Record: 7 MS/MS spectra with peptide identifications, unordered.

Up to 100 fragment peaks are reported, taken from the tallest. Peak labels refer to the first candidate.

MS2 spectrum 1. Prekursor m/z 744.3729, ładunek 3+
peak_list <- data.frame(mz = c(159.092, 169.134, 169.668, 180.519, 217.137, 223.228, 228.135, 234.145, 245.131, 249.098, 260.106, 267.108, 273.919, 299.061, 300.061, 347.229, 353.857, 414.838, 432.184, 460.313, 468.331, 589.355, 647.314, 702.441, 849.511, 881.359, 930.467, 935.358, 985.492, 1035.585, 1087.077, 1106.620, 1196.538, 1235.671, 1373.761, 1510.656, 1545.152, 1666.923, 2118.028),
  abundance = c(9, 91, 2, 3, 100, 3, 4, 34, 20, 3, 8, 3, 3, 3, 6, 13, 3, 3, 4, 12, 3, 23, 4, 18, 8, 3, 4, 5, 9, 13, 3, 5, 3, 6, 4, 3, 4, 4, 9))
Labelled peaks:
159.092 → imm W
217.137 → a2
234.145 → y2
245.131 → b2
249.098 → internal EH-H2O
260.106 → internal MQ
267.108 → internal EH
347.229 → y3
460.313 → y4
589.355 → y5
702.441 → y6
849.511 → y7
985.492 → y16-NH3²⁺
1035.585 → y8
1106.620 → y9
1196.538 → b10
1235.671 → y10
2118.028 → y17
Putative IDs: {"IMQEEVEHEAWFIELLSK": 0.99}
Species: Nitrososphaera viennensis

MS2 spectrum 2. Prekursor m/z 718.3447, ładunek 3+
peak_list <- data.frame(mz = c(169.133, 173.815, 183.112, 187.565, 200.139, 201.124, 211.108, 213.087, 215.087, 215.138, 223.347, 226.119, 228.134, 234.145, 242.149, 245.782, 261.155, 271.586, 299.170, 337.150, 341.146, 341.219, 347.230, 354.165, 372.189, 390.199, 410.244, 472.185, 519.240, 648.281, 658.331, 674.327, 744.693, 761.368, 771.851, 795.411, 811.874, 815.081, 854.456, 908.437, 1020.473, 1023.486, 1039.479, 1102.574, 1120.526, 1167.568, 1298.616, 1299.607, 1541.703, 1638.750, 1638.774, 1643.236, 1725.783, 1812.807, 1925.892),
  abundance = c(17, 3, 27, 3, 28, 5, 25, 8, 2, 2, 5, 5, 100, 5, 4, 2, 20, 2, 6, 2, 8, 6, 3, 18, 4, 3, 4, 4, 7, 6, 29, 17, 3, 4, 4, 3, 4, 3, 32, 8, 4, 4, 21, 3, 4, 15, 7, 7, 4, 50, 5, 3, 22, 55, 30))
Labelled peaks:
183.112 → internal IS-H2O
200.139 → a2
201.124 → internal IS
211.108 → b2-NH3
213.087 → internal PD
228.134 → b2
261.155 → y2
341.146 → internal PDQ
341.219 → b3
372.189 → y3-H2O
390.199 → y3
410.244 → b4-H2O
472.185 → internal PDQM
519.240 → y4
648.281 → y5
761.368 → y6
908.437 → y7
1020.473 → y17²⁺
1039.479 → y8
1167.568 → y9
1298.616 → y10
1541.703 → y12
1638.750 → y13
1725.783 → y14
1812.807 → y15
1925.892 → y16
Putative IDs: {"INISSPDQMKMFLEEENK": 0.99}
Species: Nitrososphaera viennensis

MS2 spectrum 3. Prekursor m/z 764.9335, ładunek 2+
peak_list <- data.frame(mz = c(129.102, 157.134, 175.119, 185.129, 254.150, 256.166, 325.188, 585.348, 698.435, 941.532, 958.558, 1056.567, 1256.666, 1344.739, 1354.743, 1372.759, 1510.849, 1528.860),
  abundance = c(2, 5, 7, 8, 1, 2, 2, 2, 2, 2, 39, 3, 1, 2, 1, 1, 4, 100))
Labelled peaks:
157.134 → a2
175.119 → y1
185.129 → b2
256.166 → b3
325.188 → b4-H2O
585.348 → y5-NH3
698.435 → y6-NH3
941.532 → y8-NH3
958.558 → y8
1056.567 → y9-NH3
1256.666 → y11-NH3
1344.739 → y12
1354.743 → b13
1528.860 → prec
Putative IDs: {"ALASLDGWITGLRR": 0.90}
Species: Nitrososphaera viennensis

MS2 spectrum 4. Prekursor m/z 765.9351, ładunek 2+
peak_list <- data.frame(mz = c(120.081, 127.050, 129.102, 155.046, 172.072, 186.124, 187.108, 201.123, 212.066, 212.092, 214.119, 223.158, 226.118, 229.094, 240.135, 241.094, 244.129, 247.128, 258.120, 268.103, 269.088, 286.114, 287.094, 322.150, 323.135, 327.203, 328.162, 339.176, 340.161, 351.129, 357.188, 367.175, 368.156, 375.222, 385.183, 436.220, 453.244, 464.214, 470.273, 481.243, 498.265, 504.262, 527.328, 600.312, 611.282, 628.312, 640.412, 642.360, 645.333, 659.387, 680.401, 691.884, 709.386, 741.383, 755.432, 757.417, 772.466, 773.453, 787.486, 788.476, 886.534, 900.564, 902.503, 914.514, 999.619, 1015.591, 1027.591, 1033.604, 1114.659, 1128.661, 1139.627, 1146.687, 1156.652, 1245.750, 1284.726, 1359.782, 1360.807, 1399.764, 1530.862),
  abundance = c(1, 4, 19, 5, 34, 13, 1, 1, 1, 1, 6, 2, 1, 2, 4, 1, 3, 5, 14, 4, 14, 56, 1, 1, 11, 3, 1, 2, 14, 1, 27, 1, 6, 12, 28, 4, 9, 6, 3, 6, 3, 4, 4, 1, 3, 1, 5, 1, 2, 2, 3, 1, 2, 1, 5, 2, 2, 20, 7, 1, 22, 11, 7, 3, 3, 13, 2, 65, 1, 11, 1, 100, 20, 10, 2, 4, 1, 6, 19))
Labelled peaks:
120.081 → imm F
155.046 → b2-NH3
172.072 → b2
186.124 → internal NV-CO
214.119 → internal NV
229.094 → internal NN
244.129 → internal KD
247.128 → y2
258.120 → a3
268.103 → b3-H2O
269.088 → b3-NH3
286.114 → b3
327.203 → internal NVL
328.162 → internal NNV
357.188 → a4
367.175 → b4-H2O
368.156 → b4-NH3
375.222 → y3
385.183 → b4
470.273 → a5
481.243 → b5-NH3
498.265 → b5
504.262 → y4
527.328 → internal RLEK
600.312 → y5-NH3
628.312 → b6-NH3
645.333 → b6
680.401 → y11²⁺
691.884 → b12-NH3²⁺
741.383 → b7-NH3
755.432 → y6-H2O
757.417 → prec-NH3²⁺
773.453 → y6
886.534 → y7
914.514 → b8
1015.591 → y8-H2O
1027.591 → b9
1033.604 → y8
1128.661 → y9-H2O
1139.627 → b10-NH3
1146.687 → y9
1156.652 → b10
1245.750 → y10
1284.726 → b11
1359.782 → y11
1399.764 → b12
1530.862 → prec
Putative IDs: {"GNNVLFIRLEKDL": 0.99}
Species: Nitrososphaera viennensis

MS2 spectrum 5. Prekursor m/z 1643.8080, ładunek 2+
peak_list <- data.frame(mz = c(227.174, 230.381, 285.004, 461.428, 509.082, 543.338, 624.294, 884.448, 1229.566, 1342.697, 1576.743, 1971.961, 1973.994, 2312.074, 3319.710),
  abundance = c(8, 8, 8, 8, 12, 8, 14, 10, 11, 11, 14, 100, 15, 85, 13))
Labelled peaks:
227.174 → b2
624.294 → y5
884.448 → y7
1229.566 → y10
1576.743 → y13
1971.961 → y17
2312.074 → y20
Putative IDs: {"LLVFTGESQPQDPGQLYALC[Carbamidomethyl]NAFLDYAQK": 0.90}
Species: Nitrososphaera viennensis

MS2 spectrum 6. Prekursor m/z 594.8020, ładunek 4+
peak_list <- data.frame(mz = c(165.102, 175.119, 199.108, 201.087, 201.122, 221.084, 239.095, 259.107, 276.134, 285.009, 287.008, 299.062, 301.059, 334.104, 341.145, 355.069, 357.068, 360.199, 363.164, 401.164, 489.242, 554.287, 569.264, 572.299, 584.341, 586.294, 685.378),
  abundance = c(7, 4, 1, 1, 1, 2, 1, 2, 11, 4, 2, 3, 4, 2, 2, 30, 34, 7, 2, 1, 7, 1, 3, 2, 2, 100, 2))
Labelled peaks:
175.119 → y1
201.122 → internal TV
259.107 → b2-NH3
276.134 → b2
334.104 → internal SMD
341.145 → internal PEN
360.199 → y3
363.164 → b3
401.164 → internal DAVD
489.242 → y4
569.264 → y5-NH3
586.294 → y5
685.378 → y12²⁺
Putative IDs: {"FQSMDAVDILKNIDTVPENAR": 0.90}
Species: Nitrososphaera viennensis

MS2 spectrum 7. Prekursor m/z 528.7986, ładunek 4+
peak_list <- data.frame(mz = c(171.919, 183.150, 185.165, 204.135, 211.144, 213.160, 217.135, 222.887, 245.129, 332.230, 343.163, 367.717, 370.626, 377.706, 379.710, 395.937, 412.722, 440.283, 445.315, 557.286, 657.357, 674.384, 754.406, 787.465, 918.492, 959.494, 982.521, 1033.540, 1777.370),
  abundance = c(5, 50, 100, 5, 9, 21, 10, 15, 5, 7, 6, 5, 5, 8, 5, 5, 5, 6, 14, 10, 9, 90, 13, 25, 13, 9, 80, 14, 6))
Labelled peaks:
183.150 → internal LP-CO
185.165 → a2
204.135 → y2
211.144 → internal LP
213.160 → b2
332.230 → y3
343.163 → internal IND
445.315 → y4
657.357 → y6-NH3
674.384 → y6
787.465 → y7
1033.540 → y9
Putative IDs: {"VLPITKQDALDMINDLKGK": 0.90}
Species: Nitrososphaera viennensis

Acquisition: Sampled organism(s): Nitrososphaera viennensis EN76. Proteins were cut into peptides with trypsin. Mass spectrometer used: Q Exactive Plus. Multiply charged fragments may be listed at their singly charged m/z, since the data were charge-deconvoluted.